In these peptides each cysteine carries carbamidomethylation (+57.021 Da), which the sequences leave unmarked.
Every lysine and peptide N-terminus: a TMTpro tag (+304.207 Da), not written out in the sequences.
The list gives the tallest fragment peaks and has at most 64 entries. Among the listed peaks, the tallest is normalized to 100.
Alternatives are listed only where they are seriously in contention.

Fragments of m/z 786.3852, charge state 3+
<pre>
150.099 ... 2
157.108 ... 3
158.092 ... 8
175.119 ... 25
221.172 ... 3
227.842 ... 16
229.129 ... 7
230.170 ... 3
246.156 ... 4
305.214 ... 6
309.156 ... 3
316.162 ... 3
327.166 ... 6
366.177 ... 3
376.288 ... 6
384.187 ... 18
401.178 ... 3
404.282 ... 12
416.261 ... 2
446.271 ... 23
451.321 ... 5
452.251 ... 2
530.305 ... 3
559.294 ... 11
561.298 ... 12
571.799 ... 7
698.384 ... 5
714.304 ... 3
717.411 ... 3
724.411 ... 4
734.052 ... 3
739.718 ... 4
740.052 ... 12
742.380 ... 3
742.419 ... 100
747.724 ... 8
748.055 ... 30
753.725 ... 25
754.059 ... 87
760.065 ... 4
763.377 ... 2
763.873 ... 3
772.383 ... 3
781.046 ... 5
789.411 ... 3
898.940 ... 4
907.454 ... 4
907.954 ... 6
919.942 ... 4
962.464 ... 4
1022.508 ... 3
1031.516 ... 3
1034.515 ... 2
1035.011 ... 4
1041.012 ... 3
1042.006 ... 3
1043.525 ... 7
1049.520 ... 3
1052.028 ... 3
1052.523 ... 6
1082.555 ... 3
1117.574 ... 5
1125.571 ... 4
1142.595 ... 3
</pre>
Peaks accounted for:
m/z 175.12: y1 +R
m/z 246.16: y2 +A
m/z 446.27: y4 +LS
m/z 561.30: y5 +D
m/z 789.41: y7 +ID
m/z 404.28: b1 +V
m/z 717.41: b4 +PTD
m/z 1117.57: b7 +RED
m/z 559.29: b7++
m/z 157.11: y1-H2O
m/z 158.09: y1-NH3
m/z 229.13: y2-NH3
m/z 316.16: y3-NH3
m/z 772.38: y7-NH3
m/z 1142.60: y10-H3PO4
m/z 571.80: y10-H3PO4++
m/z 907.45: b13-H3PO4++
m/z 376.29: a1
m/z 753.73: prec-H3PO4+++
m/z 401.18: int(DRE)
m/z 714.30: int(PTDRED)
m/z 305.21: whole tag
m/z 907.95: b13-H3PO4++ 13C
Interpretation: VPTDREDS(ph)QRIDDLSAR (near certain)
Mods: phosphorylation on S8
Calculated mass: 2356.1345 Da
Matched intensity: 32%
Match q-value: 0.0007
Protein's organism: Homo sapiens
Stretches of unproven order: P2-D4, R5-D7, S8-R10, I11-D12, L14-S15

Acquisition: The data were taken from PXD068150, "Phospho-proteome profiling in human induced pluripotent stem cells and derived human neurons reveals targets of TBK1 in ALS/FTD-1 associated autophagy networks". Sample: Homo sapiens. Conditions of this sample: method: TMTpro 18-plex, Orbitrap HCD MS2. Enzyme used for proteolysis: trypsin. Fragmentation technique: HCD.